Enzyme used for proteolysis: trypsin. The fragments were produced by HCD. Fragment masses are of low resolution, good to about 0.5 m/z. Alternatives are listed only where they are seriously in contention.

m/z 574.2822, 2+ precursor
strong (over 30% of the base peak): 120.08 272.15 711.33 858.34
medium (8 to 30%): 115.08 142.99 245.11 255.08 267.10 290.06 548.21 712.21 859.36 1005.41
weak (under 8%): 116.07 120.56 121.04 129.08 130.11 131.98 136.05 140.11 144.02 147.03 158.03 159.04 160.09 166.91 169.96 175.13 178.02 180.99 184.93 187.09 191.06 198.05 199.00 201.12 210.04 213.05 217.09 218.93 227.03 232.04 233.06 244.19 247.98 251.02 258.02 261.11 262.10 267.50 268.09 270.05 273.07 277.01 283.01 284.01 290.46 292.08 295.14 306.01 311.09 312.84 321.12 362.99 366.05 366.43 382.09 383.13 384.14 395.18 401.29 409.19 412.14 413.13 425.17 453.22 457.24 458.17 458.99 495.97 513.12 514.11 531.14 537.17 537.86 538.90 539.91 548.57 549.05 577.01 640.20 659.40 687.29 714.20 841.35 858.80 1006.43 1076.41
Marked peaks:
115.08	a2
120.08	Imm-F
136.05	Imm-Y
142.99	b2
175.13	y1
255.08	y2-NH3
272.15	y2
290.06	b3
401.29	y3
409.19	a4
548.21	y4
711.33	y5
712.21	y5 isotope
858.34	y6
1005.41	y7
1006.43	y7 isotope
Leading candidate: AAFFYFEPR [near certain]
Formula: C58H74N12O13; Theoretical neutral mass: 1146.5498 Da; Bonds covered: 7 of 8; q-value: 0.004; Order not shown by the fragments: none